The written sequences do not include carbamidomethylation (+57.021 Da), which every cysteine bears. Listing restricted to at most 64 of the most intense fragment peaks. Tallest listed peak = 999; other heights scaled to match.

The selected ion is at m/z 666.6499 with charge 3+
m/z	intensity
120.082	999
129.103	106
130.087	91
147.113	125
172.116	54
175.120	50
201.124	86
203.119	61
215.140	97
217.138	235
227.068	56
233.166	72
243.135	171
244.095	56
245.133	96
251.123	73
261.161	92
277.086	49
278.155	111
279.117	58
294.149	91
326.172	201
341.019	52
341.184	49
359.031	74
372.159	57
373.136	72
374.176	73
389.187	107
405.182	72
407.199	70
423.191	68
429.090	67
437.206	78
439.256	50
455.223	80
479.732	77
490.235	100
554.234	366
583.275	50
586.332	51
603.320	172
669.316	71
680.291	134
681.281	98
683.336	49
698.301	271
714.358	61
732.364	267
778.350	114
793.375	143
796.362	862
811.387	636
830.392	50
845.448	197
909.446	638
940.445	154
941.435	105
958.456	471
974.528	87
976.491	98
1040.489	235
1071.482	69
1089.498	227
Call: QDEPIDLFMIEIMEM[Oxidation]K
Match probability: 50%
Close rivals: QDEPIDLFMIEIM[Oxidation]EMK (prob. 50%)
From protein: T-complex protein 1 subunit zeta (CCT6A, P40227)
Residues: 182-197
Assignments (first sequence): y1 +K 147.113 | y2 +M[Oxidation] 294.149 | y3 +E 423.191 | y4 +M 554.234 | y6 +EI 796.362 | y7 +I 909.446 | y7 2+ 455.223 | y8 +M 1040.489 | b2 +QD 244.095 | b3 +E 373.136 | b5 +PI 583.275 | b6 +D 698.301 | b7 +L 811.387 | b8 +F 958.456 | b9 +M 1089.498 | y1-H2O 129.103 | y1-NH3 130.087 | y3-H2O 405.182 | y4-CH4SO 490.235 | y5-CH4SO 603.320 | y6-CH4SO 732.364 | y6-H2O 778.350 | y7-CH4SO 845.448 | y8-CH4SO 976.491 | b2-NH3 227.068 | b6-H2O 680.291 | b6-NH3 681.281 | b7-H2O 793.375 | b8-H2O 940.445 | b8-NH3 941.435 | b9-H2O 1071.482 | int. IE-CO 215.140 | int. MI-CO 217.138 | int. LF-CO 233.166 | int. IE 243.135 | int. MI 245.133 | int. FM-CO 251.123 | int. LF 261.161 | int. EM[Oxidation] 277.086 | int. FM 279.117 | int. PID 326.172 | int. MIE 374.176 | int. PIDL 439.256 | Imm-F 120.082

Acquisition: The biological source of the sample is Homo sapiens. Proteins were digested with trypsin. Fragmentation type: HCD.